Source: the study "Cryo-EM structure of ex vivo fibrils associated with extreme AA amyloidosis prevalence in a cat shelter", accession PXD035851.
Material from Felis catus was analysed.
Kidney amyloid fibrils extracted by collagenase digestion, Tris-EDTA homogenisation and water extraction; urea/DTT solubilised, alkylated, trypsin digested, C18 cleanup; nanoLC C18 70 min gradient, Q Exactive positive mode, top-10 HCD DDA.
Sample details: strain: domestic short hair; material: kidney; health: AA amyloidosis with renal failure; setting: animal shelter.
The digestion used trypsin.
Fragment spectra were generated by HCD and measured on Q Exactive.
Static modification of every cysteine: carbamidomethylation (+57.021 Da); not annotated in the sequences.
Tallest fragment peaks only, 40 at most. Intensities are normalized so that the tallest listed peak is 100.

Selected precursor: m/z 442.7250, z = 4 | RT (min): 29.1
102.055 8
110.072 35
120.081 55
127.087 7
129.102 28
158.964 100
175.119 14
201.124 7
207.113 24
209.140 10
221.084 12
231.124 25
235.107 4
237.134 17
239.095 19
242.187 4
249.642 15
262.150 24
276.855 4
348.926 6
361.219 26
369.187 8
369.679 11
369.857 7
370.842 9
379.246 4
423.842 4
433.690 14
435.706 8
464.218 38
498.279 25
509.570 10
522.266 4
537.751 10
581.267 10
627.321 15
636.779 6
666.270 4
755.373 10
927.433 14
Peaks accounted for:
imm. E: 102.055
imm. H: 110.072
imm. F: 120.081
b3+++: 127.087
y1: 175.119
SF-CO internal: 207.113
HV-CO internal: 209.140
SF internal: 235.107
HV internal: 237.134
b2: 242.187
y4++: 249.642
y2: 262.150
y3: 361.219
y6-H2O++: 369.187
y6-NH3++: 369.679
b3: 379.246
y7++: 435.706
y8++: 464.218
y4: 498.279
y13+++: 509.570
y9++: 537.751
y10++: 581.267
y5: 627.321
y11-H2O++: 636.779
y6: 755.373
y8: 927.433
Possible identities:
#1 LKHVESFGDQEHVSR: very high
Modified residues: none; Molecular formula: C76H118N24O25; Monoisotopic mass: 1766.8700 Da; Precursor mass error: +0.5 ppm; Intensity explained: 63%; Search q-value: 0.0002; Source protein: LDL receptor related protein associated protein 1 (LRPAP1, A0ABI7ZB08); Protein positions: 461-475; Taxon: Felis catus; Order not shown by the fragments: L1-K2, V4-E5